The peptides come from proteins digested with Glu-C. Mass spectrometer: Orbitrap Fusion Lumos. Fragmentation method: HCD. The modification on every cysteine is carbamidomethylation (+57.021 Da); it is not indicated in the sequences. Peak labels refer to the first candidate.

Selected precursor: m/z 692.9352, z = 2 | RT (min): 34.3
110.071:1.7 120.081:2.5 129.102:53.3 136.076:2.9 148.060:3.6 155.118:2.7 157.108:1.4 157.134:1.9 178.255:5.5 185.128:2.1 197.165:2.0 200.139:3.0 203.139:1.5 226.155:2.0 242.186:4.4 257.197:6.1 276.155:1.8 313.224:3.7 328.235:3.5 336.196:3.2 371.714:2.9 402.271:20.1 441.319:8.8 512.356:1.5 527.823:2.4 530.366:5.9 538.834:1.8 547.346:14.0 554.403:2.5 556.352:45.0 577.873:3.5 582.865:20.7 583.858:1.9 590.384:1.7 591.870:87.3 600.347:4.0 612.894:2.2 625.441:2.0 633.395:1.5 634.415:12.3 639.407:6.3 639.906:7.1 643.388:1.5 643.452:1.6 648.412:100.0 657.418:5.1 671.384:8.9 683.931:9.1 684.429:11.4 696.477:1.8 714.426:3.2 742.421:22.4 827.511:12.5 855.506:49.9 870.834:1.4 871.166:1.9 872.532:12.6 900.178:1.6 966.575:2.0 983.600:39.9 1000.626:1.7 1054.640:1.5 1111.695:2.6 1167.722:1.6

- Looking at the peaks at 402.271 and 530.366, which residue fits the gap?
  gap=128.095; residue=lysine (K); residue mass=128.095

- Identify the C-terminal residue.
  Alanine, written A.

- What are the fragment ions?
  y2-H2O = 185.13, internal KA = 200.14, y2 = 203.14, internal LK = 242.19, internal KK = 257.20, internal ALK = 313.22, internal KKA = 328.24, b7++ = 336.20, b8++ = 371.71, y4 = 402.27, internal ALKK = 441.32, y5 = 530.37, b11-H2O++ = 547.35, b11++ = 556.35, b12-H2O++ = 582.87, b12++ = 591.87, b6 = 600.35, b13-H2O++ = 639.41, b13-H2O++ iso1 = 639.91, a7 = 643.39, y6 = 643.45, b13++ = 648.41, b7 = 671.38, precursor-H2O++ = 683.93, precursor-NH3++ = 684.43, a8 = 714.43, b8 = 742.42, a9 = 827.51, b9 = 855.51, b10-NH3 = 966.58, b10 = 983.60, b11 = 1111.70

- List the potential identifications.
  RSGVSLAALKKALA
Confidence: 99%
Competing matches: none in contention